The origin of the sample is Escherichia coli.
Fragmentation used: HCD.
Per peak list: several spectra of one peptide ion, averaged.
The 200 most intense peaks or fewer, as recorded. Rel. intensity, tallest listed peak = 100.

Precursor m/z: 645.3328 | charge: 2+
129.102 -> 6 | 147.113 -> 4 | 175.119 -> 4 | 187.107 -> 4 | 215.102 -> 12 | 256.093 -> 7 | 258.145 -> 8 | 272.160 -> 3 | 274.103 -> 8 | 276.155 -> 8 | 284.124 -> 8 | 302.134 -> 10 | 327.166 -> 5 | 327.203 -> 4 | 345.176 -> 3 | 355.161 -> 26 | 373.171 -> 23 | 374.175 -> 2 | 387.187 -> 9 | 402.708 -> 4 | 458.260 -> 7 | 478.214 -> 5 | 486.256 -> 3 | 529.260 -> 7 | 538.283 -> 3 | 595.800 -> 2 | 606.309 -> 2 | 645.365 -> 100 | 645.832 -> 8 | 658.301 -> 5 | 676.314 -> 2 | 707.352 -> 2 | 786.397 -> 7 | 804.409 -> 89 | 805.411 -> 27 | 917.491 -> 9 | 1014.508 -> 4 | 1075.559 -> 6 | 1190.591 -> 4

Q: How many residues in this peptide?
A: It has 12 residues.

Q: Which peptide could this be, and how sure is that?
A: VDSAIPTKSDEK
Probability correct: 0.99

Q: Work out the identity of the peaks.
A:
- 129.102: y1-H2O
- 147.113: y1
- 187.107: a2
- 215.102: b2
- 256.093: int. DSA-H2O
- 258.145: y2-H2O
- 272.160: int. SAI
- 274.103: int. DSA
- 276.155: y2
- 284.124: b3-H2O
- 302.134: b3
- 327.203: int. PTK
- 345.176: y6-H2O++
- 355.161: b4-H2O
- 373.171: b4
- 374.175: b4 isotope
- 387.187: int. DSAI
- 402.708: y7++
- 458.260: a5
- 478.214: y4
- 486.256: b5
- 529.260: int. PTKSD
- 538.283: y10++
- 595.800: y11++
- 606.309: y5
- 658.301: int. PTKSDE
- 707.352: y6
- 786.397: y7-H2O
- 804.409: y7
- 805.411: y7 isotope
- 917.491: y8
- 1014.508: b10
- 1075.559: y10
- 1190.591: y11